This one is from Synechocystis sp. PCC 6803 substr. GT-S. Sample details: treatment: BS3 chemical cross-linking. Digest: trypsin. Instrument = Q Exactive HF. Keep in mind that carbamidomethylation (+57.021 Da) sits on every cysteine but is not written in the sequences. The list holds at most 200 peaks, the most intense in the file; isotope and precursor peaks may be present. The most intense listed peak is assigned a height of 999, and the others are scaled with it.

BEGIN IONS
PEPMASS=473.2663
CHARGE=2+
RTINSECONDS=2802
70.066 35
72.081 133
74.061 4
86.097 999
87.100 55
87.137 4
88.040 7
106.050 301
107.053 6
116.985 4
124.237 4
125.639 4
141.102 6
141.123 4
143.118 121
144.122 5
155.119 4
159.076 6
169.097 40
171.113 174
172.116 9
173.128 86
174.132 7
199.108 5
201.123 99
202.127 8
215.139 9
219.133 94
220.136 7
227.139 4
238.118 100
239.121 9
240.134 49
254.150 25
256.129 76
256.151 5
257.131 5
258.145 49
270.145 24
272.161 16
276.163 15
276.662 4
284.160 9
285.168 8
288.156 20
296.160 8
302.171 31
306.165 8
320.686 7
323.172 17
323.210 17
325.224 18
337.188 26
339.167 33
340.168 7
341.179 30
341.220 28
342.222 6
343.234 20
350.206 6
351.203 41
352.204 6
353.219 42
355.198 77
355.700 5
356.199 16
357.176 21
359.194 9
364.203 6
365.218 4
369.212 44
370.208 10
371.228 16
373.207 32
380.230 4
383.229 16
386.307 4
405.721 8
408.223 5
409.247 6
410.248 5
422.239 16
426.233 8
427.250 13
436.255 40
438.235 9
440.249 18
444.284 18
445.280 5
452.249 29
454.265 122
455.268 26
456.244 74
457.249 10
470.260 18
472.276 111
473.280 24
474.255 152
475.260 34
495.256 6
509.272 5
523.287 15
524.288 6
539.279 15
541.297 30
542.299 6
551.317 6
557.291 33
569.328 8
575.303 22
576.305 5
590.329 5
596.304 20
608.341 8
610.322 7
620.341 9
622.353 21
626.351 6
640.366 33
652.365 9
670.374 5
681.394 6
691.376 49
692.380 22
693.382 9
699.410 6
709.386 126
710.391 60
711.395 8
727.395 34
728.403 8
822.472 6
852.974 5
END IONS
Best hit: VASITPASLS
Chance of being right: 0.99
Formula: C41H72N10O15 | Matched intensity: 72% | Cleavages seen: 7 of 9 | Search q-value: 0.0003 | Source protein: Phycobilisome 32.1 kDa linker polypeptide, phycocyanin-associated, rod 1 (cpcC1, P73203) | Residues: 282-291 | Protein's organism: Synechocystis sp. | Neutral mass: 944.518 Da | Residues whose order the peaks leave open: V1-A2, T5-P6
Fragment matches: 70.066 imm(P), 72.081 imm(V), 74.061 imm(T), 86.097 imm(L/I), 87.100 imm(L/I) iso1, 88.040 y1-H2O+, 106.050 y1+, 107.053 y1+ iso1, 141.102 int(PA-CO), 143.118 a2+, 144.122 a2+ iso1, 159.076 int(AS), 169.097 int(PA), 171.113 b2+, 172.116 b2+ iso1, 199.108 int(TP), 201.123 y2-H2O+, 202.127 y2-H2O+ iso1, 215.139 int(IT), 219.133 y2+, 220.136 y2+ iso1, 238.118 int(PAS-H2O), 239.121 int(PAS-H2O) iso1, 240.134 b3-H2O+, 254.150 int(ASI-H2O), 256.129 int(PAS), 257.131 int(PAS) iso1, 258.145 b3+, 270.145 int(TPA), 272.161 int(ASI), 284.160 int(SIT-H2O), 288.156 y3-H2O+, 302.171 int(SIT), 306.165 y3+, 343.234 a4+, 353.219 b4-H2O+, 357.176 int(TPAS), 359.194 y4-H2O+, 369.212 int(PASL), 371.228 b4+, 373.207 int(ASIT), 383.229 int(ITPA), 454.265 b5-H2O+, 455.268 b5-H2O+ iso1, 456.244 y5-H2O+, 457.249 y5-H2O+ iso1, 551.317 b6-H2O+, 557.291 y6-H2O+, 569.328 b6+, 575.303 y6+, 576.305 y6+ iso1, 622.353 b7-H2O+, 640.366 b7+, 670.374 y7-H2O+, 709.386 b8-H2O+, 710.391 b8-H2O+ iso1, 711.395 b8-H2O+ iso2, 727.395 b8+, 728.403 b8+ iso1, 822.472 b9-H2O+